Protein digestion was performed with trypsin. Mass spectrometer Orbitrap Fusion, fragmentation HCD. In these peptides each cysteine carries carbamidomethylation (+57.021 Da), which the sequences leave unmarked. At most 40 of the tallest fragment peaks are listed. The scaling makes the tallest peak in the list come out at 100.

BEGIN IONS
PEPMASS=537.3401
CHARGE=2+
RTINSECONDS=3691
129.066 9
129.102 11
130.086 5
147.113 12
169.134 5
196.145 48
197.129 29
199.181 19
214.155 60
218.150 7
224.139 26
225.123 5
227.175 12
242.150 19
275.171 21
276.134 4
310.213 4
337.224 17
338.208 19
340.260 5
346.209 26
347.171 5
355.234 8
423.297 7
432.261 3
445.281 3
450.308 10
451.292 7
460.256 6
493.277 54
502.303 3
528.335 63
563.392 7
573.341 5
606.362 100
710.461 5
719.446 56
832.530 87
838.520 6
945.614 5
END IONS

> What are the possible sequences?
QILIIFAGAK
Conf.: firm, 99%

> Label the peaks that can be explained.
internal AG 129.066
y1-H2O 129.102
y1-NH3 130.086
y1 147.113
internal IL-CO 199.181
a2 214.155
y2 218.150
b2-H2O 224.139
b2-NH3 225.123
internal IL 227.175
b2 242.150
y3 275.171
internal FAG 276.134
b3-H2O 337.224
b3-NH3 338.208
internal ILI 340.260
y4 346.209
internal FAGA 347.171
b3 355.234
internal IIFA 445.281
b4-H2O 450.308
b4-NH3 451.292
y5 493.277
precursor-H2O++ 528.335
b5-H2O 563.392
y6 606.362
b6-H2O 710.461
y7 719.446
y8 832.530
b8-H2O 838.520
y9 945.614

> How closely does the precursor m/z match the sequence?
The m/z should be 537.3395 in theory, so the error is +1.1 ppm.

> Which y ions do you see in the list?
y1, y2, y3, y4, y5, y6, y7, y8 and y9.

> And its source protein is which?
ATP synthase subunit alpha (atpA, A0A2D3W8T3, Sulfurospirillum cavolei), residues 431 to 440 (shared; other genes: 1).